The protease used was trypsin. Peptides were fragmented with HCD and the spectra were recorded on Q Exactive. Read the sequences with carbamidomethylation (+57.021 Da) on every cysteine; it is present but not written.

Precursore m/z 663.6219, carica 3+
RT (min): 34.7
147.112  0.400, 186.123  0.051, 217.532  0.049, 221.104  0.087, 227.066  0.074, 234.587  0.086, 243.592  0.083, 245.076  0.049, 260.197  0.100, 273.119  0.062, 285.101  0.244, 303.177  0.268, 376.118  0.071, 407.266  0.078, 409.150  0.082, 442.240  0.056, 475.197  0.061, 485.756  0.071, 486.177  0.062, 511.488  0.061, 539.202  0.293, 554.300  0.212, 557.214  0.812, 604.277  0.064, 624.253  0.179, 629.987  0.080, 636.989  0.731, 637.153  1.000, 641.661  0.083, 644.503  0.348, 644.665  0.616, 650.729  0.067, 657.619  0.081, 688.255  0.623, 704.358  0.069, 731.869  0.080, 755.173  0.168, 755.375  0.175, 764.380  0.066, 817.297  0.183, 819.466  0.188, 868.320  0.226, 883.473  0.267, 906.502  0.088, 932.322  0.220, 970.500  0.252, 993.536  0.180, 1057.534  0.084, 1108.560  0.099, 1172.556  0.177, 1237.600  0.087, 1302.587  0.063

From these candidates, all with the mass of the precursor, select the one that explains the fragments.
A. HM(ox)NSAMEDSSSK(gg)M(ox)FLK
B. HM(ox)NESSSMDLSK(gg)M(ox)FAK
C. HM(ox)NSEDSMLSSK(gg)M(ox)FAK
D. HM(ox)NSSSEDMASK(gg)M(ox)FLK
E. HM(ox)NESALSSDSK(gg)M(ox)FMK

HM(ox)NSAMEDSSSK(gg)M(ox)FLK, labeled A. Matches (b and y ions) = 18 for A, 2 for B, 5 for C, 9 for D and 2 for E.

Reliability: confident, 99%
Fragment assignments: {"147.112": "y1", "260.197": "y2", "407.266": "y3", "554.300": "y4", "883.473": "y6", "442.240": "y6 2+", "970.500": "y7", "485.756": "y7 2+", "1057.534": "y8", "1172.556": "y9", "285.101": "b2", "486.177": "b4", "243.592": "b4 2+", "557.214": "b5", "688.255": "b6", "817.297": "b7", "409.150": "b7 2+", "932.322": "b8", "906.502": "y7-CH4SO", "993.536": "y8-CH4SO", "1108.560": "y9-CH4SO", "1237.600": "y10-CH4SO", "221.104": "b2-CH4SO", "234.587": "b4-H2O 2+", "539.202": "b5-H2O", "624.253": "b6-CH4SO", "868.320": "b8-CH4SO", "657.619": "prec-H2O 3+", "227.066": "ED-H2O internal", "245.076": "ED internal", "273.119": "NSA internal", "376.118": "MED internal"}